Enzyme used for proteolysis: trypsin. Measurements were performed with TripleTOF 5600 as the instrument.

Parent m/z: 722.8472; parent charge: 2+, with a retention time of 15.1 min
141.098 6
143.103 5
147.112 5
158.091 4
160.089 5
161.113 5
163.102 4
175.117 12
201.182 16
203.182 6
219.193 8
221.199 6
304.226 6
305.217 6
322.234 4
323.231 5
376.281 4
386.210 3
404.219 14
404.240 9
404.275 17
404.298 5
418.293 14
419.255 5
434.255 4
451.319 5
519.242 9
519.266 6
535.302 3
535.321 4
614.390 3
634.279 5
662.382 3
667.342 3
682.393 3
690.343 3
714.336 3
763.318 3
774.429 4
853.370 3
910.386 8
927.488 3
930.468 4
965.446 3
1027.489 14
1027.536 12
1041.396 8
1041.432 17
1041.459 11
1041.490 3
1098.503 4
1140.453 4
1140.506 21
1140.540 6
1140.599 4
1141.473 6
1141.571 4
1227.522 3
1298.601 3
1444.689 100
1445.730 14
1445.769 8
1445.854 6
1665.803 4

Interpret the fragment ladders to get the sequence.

Precursor m/z = 722.8472, charge = 2+, neutral mass = 1443.680 Da.

y series from the C-terminal end, starting value H2O + H+ (19.018):
y1 175.117: +156.099 = R
y ion 404.219: +229.102 = a gap consistent with Q + T
y ion 519.242: +115.023 = D
y ion 634.279: +115.037 = D
y ion 763.318: +129.039 = E
y ion 910.386: +147.068 = F
y ion 1041.432: +131.046 = M
What is left from the last y ion to MH+: 403.26 = V with the terminal +304.21

Beginning at a proton (1.007), read the b ions from the N-terminus:
b1 404.275: +403.268 = V with the terminal +304.21
b2 535.321: +131.046 = M
b3 682.393: +147.072 = F
b ion 1041.490: +359.097 = an unresolved gap
b ion 1098.503: +57.013 = G
From the last b ion to the whole peptide (MH+ - H2O): 328.17 = an unresolved gap

The complement of y 175.117 lies 172.07 from b 1098.503: a gap consistent with A + T

Sequence with mass gaps: (+304.21)-VMFEDDG(172.07 Da)R.

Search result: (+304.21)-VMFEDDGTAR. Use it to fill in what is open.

172.07 Da is TA, whose residues add up to 172.085.
Peptide mass: 1443.697 Da (calculated).

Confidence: 0.99
Fragment assignments: y(1)-NH3 = 158.091, y(1) = 175.117, a(1) = 376.281, y(4)-H2O = 386.210, y(4) = 404.219, b(1) = 404.275, y(5) = 519.242, b(2) = 535.321, y(6) = 634.279, b(3) = 682.393, prec-NH3++ = 714.336, y(7) = 763.318, y(8) = 910.386, y(9) = 1041.432, b(6) = 1041.490, b(7) = 1098.503, prec = 1444.689